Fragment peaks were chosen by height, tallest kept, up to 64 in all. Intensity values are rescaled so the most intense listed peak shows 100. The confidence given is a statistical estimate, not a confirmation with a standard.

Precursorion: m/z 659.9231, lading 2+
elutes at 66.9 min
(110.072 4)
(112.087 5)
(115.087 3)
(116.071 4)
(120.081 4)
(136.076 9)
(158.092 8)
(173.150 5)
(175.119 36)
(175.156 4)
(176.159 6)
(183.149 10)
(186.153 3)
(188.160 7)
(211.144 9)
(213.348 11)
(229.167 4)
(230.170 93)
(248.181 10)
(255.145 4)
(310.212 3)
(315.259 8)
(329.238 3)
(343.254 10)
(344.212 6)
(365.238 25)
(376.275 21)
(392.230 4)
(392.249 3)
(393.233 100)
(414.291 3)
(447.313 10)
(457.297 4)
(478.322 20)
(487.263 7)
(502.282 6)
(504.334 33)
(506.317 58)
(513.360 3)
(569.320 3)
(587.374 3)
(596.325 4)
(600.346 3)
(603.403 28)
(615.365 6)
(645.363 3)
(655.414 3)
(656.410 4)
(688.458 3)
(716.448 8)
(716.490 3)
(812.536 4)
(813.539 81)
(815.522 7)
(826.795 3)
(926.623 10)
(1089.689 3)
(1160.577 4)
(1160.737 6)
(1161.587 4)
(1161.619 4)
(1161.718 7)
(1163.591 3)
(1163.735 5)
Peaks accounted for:
m/z 376.275: y1 +K(+229.16)
m/z 447.313: y2 +A
m/z 504.334: y3 +G
m/z 603.403: y4 +V
m/z 716.490: y5 +I
m/z 813.539: y6 +P
m/z 926.623: y7 +I
m/z 393.233: b1 +(+229.16)-Y
m/z 506.317: b2 +I
m/z 716.448: b4 +PI
m/z 815.522: b5 +V
m/z 365.238: a1
m/z 478.322: a2
m/z 688.458: a4
m/z 183.149: internal-IP-28
m/z 211.144: internal-IP
m/z 310.212: internal-PIV
m/z 136.076: immonium Y
m/z 230.170: tag ion
Ranking:
#1 (+229.16)-YIPIVGAK(+229.16) (prob. 0.99)
Modifications: a TMT 6/10/11-plex tag on the N-terminus and a TMT 6/10/11-plex tag on K8
Theoretical neutral mass: 1317.8426 Da
Matched intensity: 68%
Protein: Nebulin (NEB, F6U1P4)
Protein positions: 5688-5695
Species: Equus caballus

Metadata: Sample source (organism): Equus caballus. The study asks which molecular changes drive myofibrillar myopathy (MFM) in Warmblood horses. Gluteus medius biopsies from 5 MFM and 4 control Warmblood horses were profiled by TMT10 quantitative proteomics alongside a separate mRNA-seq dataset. The sample: strain: Warmblood; material: gluteus medius muscle; mixed groups: myofibrillar myopathy and control horses in one TMT10 set; extract: RIPA buffer protein extract, tryptic peptides. Enzyme: trypsin. Note that the instrument was Q Exactive HF.